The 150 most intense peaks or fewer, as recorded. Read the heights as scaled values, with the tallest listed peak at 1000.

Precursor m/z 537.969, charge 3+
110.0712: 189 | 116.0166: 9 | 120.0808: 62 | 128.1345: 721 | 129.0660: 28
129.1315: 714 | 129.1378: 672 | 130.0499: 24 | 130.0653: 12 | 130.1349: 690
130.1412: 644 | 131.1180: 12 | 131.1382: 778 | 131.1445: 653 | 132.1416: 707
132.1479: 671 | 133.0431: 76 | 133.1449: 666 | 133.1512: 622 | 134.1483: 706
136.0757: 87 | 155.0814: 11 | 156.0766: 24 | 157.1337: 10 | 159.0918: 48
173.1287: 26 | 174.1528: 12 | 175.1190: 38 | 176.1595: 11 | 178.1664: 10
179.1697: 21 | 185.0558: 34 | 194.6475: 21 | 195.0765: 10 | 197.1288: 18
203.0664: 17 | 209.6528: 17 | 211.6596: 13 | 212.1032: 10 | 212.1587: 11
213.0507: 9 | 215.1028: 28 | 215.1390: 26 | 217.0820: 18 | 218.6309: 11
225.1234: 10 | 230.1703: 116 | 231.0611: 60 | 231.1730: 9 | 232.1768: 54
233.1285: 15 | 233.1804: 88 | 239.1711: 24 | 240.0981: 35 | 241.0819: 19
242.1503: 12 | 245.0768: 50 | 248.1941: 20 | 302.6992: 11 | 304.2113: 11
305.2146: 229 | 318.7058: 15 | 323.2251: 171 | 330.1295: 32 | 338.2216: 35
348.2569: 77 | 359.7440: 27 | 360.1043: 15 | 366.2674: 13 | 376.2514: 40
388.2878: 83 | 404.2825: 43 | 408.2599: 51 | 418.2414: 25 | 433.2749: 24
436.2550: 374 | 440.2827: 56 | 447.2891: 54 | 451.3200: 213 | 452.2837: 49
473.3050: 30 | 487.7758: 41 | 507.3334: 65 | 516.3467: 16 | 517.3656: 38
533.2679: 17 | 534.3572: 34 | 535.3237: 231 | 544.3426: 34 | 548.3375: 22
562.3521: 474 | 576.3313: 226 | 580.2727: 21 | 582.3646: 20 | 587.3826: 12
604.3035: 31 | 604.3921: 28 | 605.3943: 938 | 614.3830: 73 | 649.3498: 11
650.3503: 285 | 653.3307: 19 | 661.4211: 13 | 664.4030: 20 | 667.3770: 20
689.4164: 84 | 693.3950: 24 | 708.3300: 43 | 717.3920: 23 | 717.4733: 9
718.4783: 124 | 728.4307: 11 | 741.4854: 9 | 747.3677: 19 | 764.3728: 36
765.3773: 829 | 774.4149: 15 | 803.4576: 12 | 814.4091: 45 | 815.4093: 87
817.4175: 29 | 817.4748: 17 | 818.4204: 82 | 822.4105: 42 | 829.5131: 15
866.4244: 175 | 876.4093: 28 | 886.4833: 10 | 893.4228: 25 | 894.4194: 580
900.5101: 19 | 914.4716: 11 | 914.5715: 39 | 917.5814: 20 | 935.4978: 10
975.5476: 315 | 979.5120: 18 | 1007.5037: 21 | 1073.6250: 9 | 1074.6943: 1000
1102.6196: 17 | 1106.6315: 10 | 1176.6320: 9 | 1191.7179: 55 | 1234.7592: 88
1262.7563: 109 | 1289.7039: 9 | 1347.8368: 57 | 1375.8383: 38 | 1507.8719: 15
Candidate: (tmtpro)-MVDDELAT(-h2o)K(tmtpro) (90%)
Modifications: a TMTpro tag on the N-terminus, dehydration on T8 and a TMTpro tag on K9
Molecular formula: C58[13C]14H120N12[15N]4O22S
Share of listed intensity explained: 70%
Cleavages seen: 8 of 8
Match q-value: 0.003
From protein: Ac1164 (Pdhx, Q7TQ85)
Location: 515-523
Measured neutral mass: 1610.885 Da
Order taken from the database: none
Matched peaks: 451.32 y(1), 534.36 y(2), 605.39 y(3), 718.48 y(4), 359.74 y(4)++, 436.26 b(1), 535.32 b(2), 650.35 b(3), 765.38 b(4), 894.42 b(5), 1007.50 b(6), 516.35 y(2)-H2O, 587.38 y(3)-H2O, 829.51 y(5)-H2O, 747.37 b(4)-H2O, 876.41 b(5)-H2O, 408.26 a(1), 507.33 a(2), 866.42 a(5), 979.51 a(6), 155.08 internal AT(-h2o), 203.07 internal DD-CO, 215.10 internal VD, 217.08 internal DE-CO, 231.06 internal DD, 245.08 internal DE, 330.13 internal VDD, 360.10 internal DDE, 305.21 whole tag, 128.13 reporter, 129.13 reporter, 129.14 reporter, 130.13 reporter, 130.14 reporter, 131.14 reporter, 131.14 reporter, 132.14 reporter, 132.15 reporter, 133.14 reporter, 133.15 reporter, 134.15 reporter

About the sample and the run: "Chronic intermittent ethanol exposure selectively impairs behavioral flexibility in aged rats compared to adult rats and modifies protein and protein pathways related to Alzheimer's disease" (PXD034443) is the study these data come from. Derived from Rattus norvegicus. Sample details: material: hippocampus; time: aged (70 weeks old at start); tmt mix: ethanol gavage and water gavage rats; fraction: 19. Enzymatic digestion was performed using trypsin. Run on Q Exactive HF.